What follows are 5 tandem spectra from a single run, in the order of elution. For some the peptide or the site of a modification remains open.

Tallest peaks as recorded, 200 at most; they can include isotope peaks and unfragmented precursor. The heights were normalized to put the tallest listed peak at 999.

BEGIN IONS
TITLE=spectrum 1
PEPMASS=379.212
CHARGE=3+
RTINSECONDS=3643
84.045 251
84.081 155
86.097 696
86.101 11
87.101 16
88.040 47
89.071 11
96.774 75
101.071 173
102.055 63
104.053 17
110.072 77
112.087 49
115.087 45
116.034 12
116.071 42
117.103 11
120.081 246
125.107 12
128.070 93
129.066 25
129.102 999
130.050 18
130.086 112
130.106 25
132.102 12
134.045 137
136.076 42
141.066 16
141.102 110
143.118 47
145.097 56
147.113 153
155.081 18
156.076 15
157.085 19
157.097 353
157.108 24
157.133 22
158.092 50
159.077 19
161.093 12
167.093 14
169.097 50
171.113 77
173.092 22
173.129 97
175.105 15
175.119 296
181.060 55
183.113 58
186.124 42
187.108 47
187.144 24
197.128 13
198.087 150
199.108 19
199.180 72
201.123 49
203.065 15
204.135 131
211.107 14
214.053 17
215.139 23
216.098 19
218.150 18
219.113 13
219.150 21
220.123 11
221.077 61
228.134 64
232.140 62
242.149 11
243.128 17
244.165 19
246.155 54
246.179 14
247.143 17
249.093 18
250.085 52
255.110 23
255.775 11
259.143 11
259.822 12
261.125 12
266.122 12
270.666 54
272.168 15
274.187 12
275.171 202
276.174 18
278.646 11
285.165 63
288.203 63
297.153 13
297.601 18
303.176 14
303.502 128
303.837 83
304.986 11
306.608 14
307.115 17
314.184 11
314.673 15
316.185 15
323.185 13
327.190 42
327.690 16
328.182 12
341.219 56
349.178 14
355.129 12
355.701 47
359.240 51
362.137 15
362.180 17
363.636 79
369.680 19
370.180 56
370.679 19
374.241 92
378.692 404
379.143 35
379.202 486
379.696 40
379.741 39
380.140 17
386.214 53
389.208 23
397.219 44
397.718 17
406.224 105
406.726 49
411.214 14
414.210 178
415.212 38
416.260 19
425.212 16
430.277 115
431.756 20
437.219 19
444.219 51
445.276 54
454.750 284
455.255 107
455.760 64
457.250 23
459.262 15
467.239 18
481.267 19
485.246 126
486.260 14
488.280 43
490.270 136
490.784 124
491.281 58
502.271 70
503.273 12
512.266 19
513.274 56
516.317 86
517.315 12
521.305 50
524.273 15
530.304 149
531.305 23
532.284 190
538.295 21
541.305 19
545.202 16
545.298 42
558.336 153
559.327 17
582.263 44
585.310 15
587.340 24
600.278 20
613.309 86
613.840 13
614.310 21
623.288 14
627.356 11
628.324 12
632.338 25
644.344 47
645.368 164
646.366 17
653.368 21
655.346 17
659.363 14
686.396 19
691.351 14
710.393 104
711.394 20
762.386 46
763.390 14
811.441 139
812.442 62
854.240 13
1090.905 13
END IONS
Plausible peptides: {"GVAPTGHAGLGAK": 0.95}
Formula: C49H82N16O15
Monoisotopic mass: 1134.6146 Da
Share of listed intensity explained: 37%
Backbone bonds with an ion: 10 of 12
Annotated peaks: 147.11 [y1], 218.15 [y2], 275.17 [y3], 445.28 [y5], 516.32 [y6], 653.37 [y7], 327.19 [y7(2+)], 710.39 [y8], 355.70 [y8(2+)], 811.44 [y9], 406.22 [y9(2+)], 454.75 [y10(2+)], 303.50 [y10(3+)], 490.27 [y11(2+)], 157.10 [b2], 228.13 [b3], 691.35 [b8], 130.09 [y1-NH3], 201.12 [y2-NH3], 397.22 [y9-H2O(2+)], 481.27 [y11-H2O(2+)], 486.26 [b12-H2O(2+)], 129.10 [a2], 242.15 [int AGL], 266.12 [int GHA], 84.08 [imm K-NH3], 86.10 [imm L/I], 110.07 [imm H], 87.10 [imm L/I iso1], 130.11 [a2 iso1], 276.17 [y3 iso1], 303.84 [y10(3+) iso1], 327.69 [y7(2+) iso1], 397.72 [y9-H2O(2+) iso1], 406.73 [y9(2+) iso1], 455.26 [y10(2+) iso1], 455.76 [y10(2+) iso2], 517.32 [y6 iso1], 711.39 [y8 iso1], 812.44 [y9 iso1]

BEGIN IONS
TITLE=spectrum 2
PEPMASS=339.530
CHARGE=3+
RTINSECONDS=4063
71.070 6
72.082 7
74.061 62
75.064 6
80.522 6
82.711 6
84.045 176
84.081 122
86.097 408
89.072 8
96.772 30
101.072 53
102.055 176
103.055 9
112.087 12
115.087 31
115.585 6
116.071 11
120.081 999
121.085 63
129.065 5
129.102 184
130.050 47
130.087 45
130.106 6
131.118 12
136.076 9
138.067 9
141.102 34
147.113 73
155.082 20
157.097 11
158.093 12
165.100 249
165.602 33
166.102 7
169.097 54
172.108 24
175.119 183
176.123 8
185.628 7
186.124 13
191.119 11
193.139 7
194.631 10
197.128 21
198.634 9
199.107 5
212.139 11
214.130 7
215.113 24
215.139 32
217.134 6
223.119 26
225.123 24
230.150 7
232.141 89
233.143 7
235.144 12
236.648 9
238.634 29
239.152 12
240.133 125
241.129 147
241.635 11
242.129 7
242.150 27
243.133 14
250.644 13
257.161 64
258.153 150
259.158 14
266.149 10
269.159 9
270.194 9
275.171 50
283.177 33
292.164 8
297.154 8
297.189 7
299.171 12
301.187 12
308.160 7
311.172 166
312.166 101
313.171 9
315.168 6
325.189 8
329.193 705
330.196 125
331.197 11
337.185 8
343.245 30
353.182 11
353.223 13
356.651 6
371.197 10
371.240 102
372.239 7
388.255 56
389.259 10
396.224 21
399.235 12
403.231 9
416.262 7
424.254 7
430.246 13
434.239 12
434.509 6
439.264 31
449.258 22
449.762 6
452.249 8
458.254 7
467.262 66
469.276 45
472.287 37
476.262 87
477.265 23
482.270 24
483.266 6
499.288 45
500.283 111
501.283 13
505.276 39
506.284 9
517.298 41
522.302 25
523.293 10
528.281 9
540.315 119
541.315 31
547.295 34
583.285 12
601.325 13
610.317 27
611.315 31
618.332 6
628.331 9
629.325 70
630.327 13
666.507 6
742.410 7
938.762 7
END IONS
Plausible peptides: {"TRLEELQK": 0.99}
Formula: C43H77N13O15
Monoisotopic mass: 1015.5662 Da
Share of listed intensity explained: 36%
Backbone bonds with an ion: 6 of 7
Annotated peaks: 147.11 [y1], 74.06 [y1(2+)], 275.17 [y2], 388.26 [y3], 194.63 [y3(2+)], 517.30 [y4], 258.15 [b2], 371.24 [b3], 186.12 [b3(2+)], 500.28 [b4], 250.64 [b4(2+)], 629.33 [b5], 315.17 [b5(2+)], 742.41 [b6], 129.10 [y1-H2O], 130.09 [y1-NH3], 257.16 [y2-H2O], 499.29 [y4-H2O], 628.33 [y5-H2O], 449.26 [y7-H2O(2+)], 241.13 [b2-NH3], 482.27 [b4-H2O], 242.13 [b4-NH3(2+)], 611.32 [b5-H2O], 343.25 [a3], 472.29 [a4], 399.24 [int RLE], 528.28 [int RLEE], 84.05 [imm E-H2O], 84.08 [imm K-NH3], 86.10 [imm L/I], 101.07 [imm Q], 102.06 [imm E], 112.09 [imm R-NH3], 130.11 [y1-H2O iso1], 259.16 [b2 iso1], 389.26 [y3 iso1], 449.76 [y7-H2O(2+) iso1], 501.28 [b4 iso1], 630.33 [b5 iso1]

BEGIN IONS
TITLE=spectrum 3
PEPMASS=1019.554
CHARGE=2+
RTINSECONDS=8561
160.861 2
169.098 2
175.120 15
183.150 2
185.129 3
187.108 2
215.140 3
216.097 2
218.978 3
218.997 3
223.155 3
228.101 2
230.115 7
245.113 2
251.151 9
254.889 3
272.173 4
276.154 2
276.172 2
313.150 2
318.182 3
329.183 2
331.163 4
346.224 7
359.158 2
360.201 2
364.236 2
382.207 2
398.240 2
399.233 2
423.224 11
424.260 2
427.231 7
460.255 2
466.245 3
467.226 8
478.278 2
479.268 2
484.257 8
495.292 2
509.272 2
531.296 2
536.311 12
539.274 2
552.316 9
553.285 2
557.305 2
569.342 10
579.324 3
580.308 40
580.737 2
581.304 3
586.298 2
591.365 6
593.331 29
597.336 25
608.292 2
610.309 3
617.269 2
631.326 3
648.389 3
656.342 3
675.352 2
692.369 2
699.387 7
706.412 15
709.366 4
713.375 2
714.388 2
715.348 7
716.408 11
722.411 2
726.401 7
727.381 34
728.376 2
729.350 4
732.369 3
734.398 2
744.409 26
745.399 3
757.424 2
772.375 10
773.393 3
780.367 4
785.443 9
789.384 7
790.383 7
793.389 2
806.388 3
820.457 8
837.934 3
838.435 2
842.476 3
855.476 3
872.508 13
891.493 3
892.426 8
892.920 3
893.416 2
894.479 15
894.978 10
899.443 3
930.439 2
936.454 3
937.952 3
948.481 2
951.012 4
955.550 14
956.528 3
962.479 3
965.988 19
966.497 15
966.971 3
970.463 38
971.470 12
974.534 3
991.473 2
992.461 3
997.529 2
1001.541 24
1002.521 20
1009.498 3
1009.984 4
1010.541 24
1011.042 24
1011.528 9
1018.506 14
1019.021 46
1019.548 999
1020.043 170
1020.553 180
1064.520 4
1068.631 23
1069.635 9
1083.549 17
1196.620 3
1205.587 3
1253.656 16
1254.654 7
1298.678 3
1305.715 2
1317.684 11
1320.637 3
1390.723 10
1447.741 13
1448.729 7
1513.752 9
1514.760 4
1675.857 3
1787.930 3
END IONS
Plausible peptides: {"HILNLGHGILPGTPED[Methyl]NAR": 0.55, "HILNLGHGILPGTPE[Methyl]DNAR": 0.35}
These differ only in where the modification sits.
Annotated peaks under the best match: 175.12 [y1], 360.20 [y3], 715.35 [y6], 970.46 [y9], 1083.55 [y10], 1196.62 [y11], 1253.66 [y12], 1390.72 [y13], 1447.74 [y14], 837.93 [y16(2+)], 1787.93 [y17], 894.48 [y17(2+)], 951.01 [y18(2+)], 251.15 [b2], 364.24 [b3], 478.28 [b4], 591.37 [b5], 648.39 [b6], 785.44 [b7], 842.48 [b8], 955.55 [b9], 1068.63 [b10], 346.22 [b3-H2O], 223.16 [a2], 1010.54 [p-H2O(2+)], 1019.55 [p(2+)], 398.24 [int LNLG], 838.44 [y16(2+) iso1], 894.98 [y17(2+) iso1], 971.47 [y9 iso1], 1011.04 [p-H2O(2+) iso1], 1020.04 [p(2+) iso1], 1020.55 [p(2+) iso2], 1069.64 [b10 iso1], 1254.65 [y12 iso1]

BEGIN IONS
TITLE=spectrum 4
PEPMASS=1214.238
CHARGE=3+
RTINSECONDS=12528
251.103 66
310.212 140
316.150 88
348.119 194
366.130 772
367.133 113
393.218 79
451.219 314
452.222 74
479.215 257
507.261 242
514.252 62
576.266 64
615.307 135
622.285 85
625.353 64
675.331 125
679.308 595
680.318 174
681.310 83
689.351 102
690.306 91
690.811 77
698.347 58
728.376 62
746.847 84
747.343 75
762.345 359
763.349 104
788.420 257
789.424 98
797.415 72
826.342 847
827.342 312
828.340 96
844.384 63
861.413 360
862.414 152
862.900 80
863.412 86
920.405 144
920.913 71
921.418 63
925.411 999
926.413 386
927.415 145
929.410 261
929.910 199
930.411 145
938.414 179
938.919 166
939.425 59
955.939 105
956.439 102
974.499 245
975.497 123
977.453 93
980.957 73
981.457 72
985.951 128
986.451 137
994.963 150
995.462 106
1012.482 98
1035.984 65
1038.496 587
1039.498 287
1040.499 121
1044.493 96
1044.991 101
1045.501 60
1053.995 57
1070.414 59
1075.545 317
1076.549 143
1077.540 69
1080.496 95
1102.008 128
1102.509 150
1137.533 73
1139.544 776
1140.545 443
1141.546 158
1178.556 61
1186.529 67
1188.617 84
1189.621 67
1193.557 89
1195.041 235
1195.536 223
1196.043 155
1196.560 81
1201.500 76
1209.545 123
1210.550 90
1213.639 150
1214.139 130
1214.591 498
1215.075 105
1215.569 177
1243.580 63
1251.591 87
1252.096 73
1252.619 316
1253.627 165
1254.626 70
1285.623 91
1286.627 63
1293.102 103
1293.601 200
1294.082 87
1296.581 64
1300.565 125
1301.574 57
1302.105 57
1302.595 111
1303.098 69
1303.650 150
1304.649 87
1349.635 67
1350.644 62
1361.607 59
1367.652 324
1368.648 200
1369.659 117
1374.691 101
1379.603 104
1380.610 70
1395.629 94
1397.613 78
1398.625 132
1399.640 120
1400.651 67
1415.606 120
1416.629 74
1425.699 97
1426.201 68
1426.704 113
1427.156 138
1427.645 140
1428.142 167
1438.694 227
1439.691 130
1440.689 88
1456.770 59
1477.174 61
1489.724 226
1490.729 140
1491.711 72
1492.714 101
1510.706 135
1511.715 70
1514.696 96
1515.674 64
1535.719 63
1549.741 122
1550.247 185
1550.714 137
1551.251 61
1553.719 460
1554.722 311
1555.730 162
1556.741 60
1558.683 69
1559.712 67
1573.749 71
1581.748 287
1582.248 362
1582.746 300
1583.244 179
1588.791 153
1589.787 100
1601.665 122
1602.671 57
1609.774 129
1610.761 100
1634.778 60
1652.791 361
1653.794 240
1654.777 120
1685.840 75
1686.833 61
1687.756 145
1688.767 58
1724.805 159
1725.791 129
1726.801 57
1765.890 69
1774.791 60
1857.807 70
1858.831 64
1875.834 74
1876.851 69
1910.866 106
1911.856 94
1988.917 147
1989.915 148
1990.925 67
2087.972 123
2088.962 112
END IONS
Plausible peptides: {"YCDLPLVSTDHAGTDESAIVDSDLTLVMGDNM[Oxidation]VK": 0.90}
Formula: C153H246N38O58S3
Monoisotopic mass: 3639.6630 Da
Share of listed intensity explained: 24%
Backbone bonds with an ion: 9 of 33
Annotated peaks: 393.22 [y3], 507.26 [y4], 622.29 [y5], 679.31 [y6], 1438.69 [y13], 1553.72 [y14], 1652.79 [y15], 1765.89 [y16], 1573.75 [y30(2+)], 1875.83 [b18], 938.41 [b18(2+)], 1988.92 [b19], 994.96 [b19(2+)], 2087.97 [b20], 1044.49 [b20(2+)], 1102.01 [b21(2+)], 1374.69 [y13-CH4SO], 1489.72 [y14-CH4SO], 1535.72 [y14-H2O], 1588.79 [y15-CH4SO], 1634.78 [y15-H2O], 1857.81 [b18-H2O], 929.41 [b18-H2O(2+)], 985.95 [b19-H2O(2+)], 1558.68 [b30-H2O(2+)], 310.21 [int PLV], 316.15 [int SDL], 929.91 [b18-H2O(2+) iso1], 930.41 [b18-H2O(2+) iso2], 938.92 [b18(2+) iso1], 939.43 [b18(2+) iso2], 986.45 [b19-H2O(2+) iso1], 995.46 [b19(2+) iso1], 1044.99 [b20(2+) iso1], 1045.50 [b20(2+) iso2], 1102.51 [b21(2+) iso1], 1439.69 [y13 iso1], 1440.69 [y13 iso2], 1490.73 [y14-CH4SO iso1], 1554.72 [y14 iso1], 1555.73 [y14 iso2], 1556.74 [y14 iso3], 1589.79 [y15-CH4SO iso1], 1653.79 [y15 iso1], 1876.85 [b18 iso1], 1989.92 [b19 iso1], 1990.93 [b19 iso2], 2088.96 [b20 iso1]

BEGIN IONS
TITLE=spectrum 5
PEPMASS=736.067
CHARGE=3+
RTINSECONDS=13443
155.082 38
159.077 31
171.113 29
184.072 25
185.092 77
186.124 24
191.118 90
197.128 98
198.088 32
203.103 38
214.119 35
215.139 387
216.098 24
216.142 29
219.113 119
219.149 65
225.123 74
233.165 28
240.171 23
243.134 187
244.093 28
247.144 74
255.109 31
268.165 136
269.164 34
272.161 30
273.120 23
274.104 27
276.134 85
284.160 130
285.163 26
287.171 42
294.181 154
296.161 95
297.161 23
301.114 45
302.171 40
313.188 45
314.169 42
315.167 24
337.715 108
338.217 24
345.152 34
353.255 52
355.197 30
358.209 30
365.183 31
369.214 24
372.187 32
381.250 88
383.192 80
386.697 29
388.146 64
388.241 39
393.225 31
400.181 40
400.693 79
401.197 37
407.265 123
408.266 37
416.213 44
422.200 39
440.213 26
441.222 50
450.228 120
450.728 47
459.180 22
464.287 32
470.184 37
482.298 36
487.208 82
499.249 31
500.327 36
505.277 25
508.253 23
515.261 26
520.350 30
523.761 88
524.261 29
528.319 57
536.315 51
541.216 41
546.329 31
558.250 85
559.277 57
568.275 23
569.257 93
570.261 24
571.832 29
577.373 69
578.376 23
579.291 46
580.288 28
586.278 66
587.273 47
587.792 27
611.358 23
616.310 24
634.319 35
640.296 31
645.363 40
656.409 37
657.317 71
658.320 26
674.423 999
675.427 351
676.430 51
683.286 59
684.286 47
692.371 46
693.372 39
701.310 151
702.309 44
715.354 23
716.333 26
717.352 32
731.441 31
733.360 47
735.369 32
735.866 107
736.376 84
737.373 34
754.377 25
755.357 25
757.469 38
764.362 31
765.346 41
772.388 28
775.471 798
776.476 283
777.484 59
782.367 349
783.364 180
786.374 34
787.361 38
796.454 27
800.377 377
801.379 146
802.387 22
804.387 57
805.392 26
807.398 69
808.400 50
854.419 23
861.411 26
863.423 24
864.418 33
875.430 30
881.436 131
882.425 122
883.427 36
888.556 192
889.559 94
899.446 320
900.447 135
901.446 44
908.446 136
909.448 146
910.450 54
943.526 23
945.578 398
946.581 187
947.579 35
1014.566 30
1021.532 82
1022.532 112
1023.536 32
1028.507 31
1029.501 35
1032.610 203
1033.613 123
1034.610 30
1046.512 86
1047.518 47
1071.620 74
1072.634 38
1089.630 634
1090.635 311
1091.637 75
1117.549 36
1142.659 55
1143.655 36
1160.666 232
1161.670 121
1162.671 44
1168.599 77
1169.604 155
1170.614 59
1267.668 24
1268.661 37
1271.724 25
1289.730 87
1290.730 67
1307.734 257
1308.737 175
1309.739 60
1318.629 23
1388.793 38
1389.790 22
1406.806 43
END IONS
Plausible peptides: {"ELASGENVVFAGSGITPGLLFK": 0.99}
Formula: C101H160N24O31
Monoisotopic mass: 2205.1681 Da
Share of listed intensity explained: 71%
Backbone bonds with an ion: 17 of 21
Annotated peaks: 294.18 [y2], 407.27 [y3], 520.35 [y4], 577.37 [y5], 674.42 [y6], 337.72 [y6(2+)], 775.47 [y7], 388.24 [y7(2+)], 888.56 [y8], 945.58 [y9], 1032.61 [y10], 1089.63 [y11], 1160.67 [y12], 1307.73 [y13], 1406.81 [y14], 243.13 [b2], 314.17 [b3], 587.27 [b6], 701.31 [b7], 800.38 [b8], 899.45 [b9], 1046.51 [b10], 1117.55 [b11], 1318.63 [b14], 464.29 [y9-H2O(2+)], 1071.62 [y11-H2O], 536.32 [y11-H2O(2+)], 1142.66 [y12-H2O], 571.83 [y12-H2O(2+)], 1289.73 [y13-H2O], 645.36 [y13-H2O(2+)], 1388.79 [y14-H2O], 225.12 [b2-H2O], 296.16 [b3-H2O], 383.19 [b4-H2O], 440.21 [b5-H2O], 569.26 [b6-H2O], 782.37 [b8-H2O], 881.44 [b9-H2O], 882.43 [b9-NH3], 1028.51 [b10-H2O], 215.14 [a2], 772.39 [a8], 155.08 [int PG], 159.08 [int AS], 171.11 [int GI], 186.12 [int NV-CO], 191.12 [int FA-CO], 198.09 [int ASG-H2O], 214.12 [int NV], 216.10 [int ASG], 219.11 [int FA], 219.15 [int VF-CO], 244.09 [int EN], 247.14 [int VF], 268.17 [int PGL], 272.16 [int LAS], 273.12 [int AGSG], 274.10 [int SGE], 276.13 [int FAG], 301.11 [int GEN], 313.19 [int NVV], 315.17 [int GSGI], 369.21 [int GITP], 381.25 [int PGLL], 388.15 [int SGEN], 400.18 [int GENV], 528.32 [int PGLLF], 216.14 [a2 iso1], 297.16 [b3-H2O iso1], 338.22 [y6(2+) iso1], 408.27 [y3 iso1], 570.26 [b6-H2O iso1], 578.38 [y5 iso1], 675.43 [y6 iso1], 676.43 [y6 iso2], 702.31 [b7 iso1], 776.48 [y7 iso1], 777.48 [y7 iso2], 783.36 [b8-H2O iso1], 801.38 [b8 iso1], 802.39 [b8 iso2], 883.43 [b9-NH3 iso1], 889.56 [y8 iso1], 900.45 [b9 iso1], 901.45 [b9 iso2], 946.58 [y9 iso1], 947.58 [y9 iso2], 1033.61 [y10 iso1], 1034.61 [y10 iso2], 1047.52 [b10 iso1], 1090.64 [y11 iso1], 1091.64 [y11 iso2], 1143.66 [y12-H2O iso1], 1161.67 [y12 iso1], 1162.67 [y12 iso2], 1290.73 [y13-H2O iso1], 1308.74 [y13 iso1], 1309.74 [y13 iso2], 1389.79 [y14-H2O iso1]

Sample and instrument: The digesting enzyme was trypsin. Instrument: Q Exactive; fragmentation: HCD.